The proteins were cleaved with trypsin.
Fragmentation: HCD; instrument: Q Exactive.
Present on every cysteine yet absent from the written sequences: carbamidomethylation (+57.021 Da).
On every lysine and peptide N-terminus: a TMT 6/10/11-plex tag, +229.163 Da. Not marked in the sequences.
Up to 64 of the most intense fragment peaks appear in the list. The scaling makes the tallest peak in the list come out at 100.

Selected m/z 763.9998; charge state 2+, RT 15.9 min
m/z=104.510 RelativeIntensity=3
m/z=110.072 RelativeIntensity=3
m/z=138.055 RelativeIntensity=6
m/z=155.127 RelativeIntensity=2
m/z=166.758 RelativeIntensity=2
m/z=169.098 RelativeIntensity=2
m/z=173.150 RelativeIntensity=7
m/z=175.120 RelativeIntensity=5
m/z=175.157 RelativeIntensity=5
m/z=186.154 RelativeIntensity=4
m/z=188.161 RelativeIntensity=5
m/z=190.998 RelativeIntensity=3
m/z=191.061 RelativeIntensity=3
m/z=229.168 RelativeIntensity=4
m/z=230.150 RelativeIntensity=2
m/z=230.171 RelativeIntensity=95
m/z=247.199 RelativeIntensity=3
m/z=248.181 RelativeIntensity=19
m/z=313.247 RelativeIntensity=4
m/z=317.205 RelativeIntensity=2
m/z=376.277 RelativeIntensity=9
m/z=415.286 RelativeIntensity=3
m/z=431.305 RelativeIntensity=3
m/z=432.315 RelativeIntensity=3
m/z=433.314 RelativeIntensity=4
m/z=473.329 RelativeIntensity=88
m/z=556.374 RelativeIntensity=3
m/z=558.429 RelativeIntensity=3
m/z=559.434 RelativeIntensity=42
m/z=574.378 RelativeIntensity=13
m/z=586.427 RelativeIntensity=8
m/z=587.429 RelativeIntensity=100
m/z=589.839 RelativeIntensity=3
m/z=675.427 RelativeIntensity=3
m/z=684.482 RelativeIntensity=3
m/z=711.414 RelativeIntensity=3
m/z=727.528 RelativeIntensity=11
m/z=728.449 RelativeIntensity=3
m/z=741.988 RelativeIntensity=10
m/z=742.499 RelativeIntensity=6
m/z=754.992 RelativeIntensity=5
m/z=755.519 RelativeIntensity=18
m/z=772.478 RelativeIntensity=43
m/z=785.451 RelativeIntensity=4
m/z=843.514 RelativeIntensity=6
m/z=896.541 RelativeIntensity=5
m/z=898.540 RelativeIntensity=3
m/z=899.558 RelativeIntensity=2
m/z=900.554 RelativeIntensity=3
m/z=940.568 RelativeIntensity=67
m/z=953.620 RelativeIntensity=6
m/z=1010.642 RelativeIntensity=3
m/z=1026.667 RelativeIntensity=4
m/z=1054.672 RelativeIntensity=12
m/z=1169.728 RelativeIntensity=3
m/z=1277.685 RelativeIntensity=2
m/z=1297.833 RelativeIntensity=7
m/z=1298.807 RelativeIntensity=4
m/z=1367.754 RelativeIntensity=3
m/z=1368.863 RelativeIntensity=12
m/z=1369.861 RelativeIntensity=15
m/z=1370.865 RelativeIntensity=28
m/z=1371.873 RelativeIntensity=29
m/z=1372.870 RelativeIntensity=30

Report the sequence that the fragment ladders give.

Precursor: m/z 763.9998; charge: 2+; neutral mass: 1525.985 Da.

The y-ion series, read from the C-terminus, with a start of 19.018 (water plus a proton):
y1 376.277: +357.259 = K(+229.16)
y2 473.329: +97.052 = P
y3 574.378: +101.049 = T
y4 675.427: +101.049 = T
y5 772.478: +97.051 = P
y6 843.514: +71.036 = A
y7 940.568: +97.054 = P
Difference between MH+ and the last y ion: 586.42 = K(+229.16) with the terminal +229.16

b-ion ladder, read starting at the N-terminus, from a single proton (1.007):
b1 587.429: +586.422 = K(+229.16) with the terminal +229.16
b2 684.482: +97.053 = P
b3 755.519: +71.037 = A
b5 953.620: +198.101 = a gap consistent with P + T
b6 1054.672: +101.052 = T
Delta (MH+ - H2O - last b): 454.31 = a gap consistent with K(+229.16) + P

The assignment is KPAPTTPK, and calculation gives its mass as 1525.980 Da.

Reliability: 0.99
Fragment matches: {"169.098": "int. PA", "230.171": "whole tag", "376.277": "y1+", "473.329": "y2+", "559.434": "a1+", "574.378": "y3+", "587.429": "b1+", "675.427": "y4+", "684.482": "b2+", "727.528": "a3+", "754.992": "precursor-H2O++", "755.519": "b3+", "772.478": "y5+", "843.514": "y6+", "940.568": "y7+", "953.620": "b5+", "1026.667": "a6+", "1054.672": "b6+"}